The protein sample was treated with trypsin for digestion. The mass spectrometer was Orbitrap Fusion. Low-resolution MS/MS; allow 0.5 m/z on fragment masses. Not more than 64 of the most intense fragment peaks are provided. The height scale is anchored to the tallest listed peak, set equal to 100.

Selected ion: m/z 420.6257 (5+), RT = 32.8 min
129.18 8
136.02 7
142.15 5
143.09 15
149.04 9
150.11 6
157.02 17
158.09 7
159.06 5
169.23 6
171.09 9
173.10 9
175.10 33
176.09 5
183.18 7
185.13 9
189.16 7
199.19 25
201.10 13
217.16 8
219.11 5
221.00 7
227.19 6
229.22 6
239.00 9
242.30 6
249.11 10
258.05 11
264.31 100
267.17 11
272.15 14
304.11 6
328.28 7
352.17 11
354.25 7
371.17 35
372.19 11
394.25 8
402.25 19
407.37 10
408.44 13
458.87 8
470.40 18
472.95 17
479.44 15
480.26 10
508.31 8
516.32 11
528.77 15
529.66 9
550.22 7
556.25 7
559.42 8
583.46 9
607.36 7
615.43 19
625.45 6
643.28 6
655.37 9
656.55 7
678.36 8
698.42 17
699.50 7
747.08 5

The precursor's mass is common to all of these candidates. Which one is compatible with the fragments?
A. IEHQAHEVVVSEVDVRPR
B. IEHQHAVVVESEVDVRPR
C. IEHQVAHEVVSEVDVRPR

Answer C: IEHQVAHEVVSEVDVRPR.

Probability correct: 0.99
Fragment annotation: 264.31: y4 2+, 371.17: y6 2+, 175.10: y1, 615.43: b11 2+, 157.02: y1-H2O, 472.95: b8 2+, 528.77: y9 2+, 479.44: y8 2+, 272.15: y2, 408.44: b7 2+, 352.17: a3, 508.31: b4, 678.36: b6, 607.36: b5, 747.08: y13 2+